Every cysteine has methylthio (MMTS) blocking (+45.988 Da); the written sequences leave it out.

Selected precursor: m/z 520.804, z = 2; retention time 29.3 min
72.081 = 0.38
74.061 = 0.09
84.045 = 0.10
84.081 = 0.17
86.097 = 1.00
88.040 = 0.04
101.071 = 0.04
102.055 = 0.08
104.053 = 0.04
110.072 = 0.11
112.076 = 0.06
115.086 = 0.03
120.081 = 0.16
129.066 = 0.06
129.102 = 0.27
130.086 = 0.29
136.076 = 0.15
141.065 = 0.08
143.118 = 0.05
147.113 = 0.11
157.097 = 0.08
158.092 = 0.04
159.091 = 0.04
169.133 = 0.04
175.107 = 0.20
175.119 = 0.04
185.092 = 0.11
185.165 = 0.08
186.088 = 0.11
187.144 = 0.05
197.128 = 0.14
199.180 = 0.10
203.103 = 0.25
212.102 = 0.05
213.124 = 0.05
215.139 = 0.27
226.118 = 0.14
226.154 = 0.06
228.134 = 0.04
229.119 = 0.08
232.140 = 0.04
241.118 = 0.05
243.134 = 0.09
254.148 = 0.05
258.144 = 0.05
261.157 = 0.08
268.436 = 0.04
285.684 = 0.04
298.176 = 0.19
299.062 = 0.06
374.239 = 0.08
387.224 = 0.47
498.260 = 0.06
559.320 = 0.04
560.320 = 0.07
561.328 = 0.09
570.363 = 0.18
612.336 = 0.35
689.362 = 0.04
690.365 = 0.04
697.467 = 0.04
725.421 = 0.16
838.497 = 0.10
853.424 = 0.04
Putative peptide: EIVEPVLNK - strong
Chemical formula: C47H81N11O15
Explained intensity: 41%
Residues whose order the peaks leave open: E1-I2, V3-E4, P5-V6
Explained peaks: imm. V 72.081, imm. E-H2O 84.045, imm. K-NH3 84.081, imm. L/I 86.097, a1 102.055, y1-H2O 129.102, y1-NH3 130.086, y1 147.113, a2 215.139, b2 243.134, y2 261.157, y5 2+ 285.684, y3 374.239, y5 570.363

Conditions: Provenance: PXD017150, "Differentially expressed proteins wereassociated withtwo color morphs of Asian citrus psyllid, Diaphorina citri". The origin of the sample is Diaphorina citri. Enzyme used for proteolysis: trypsin. Instrument | Q Exactive.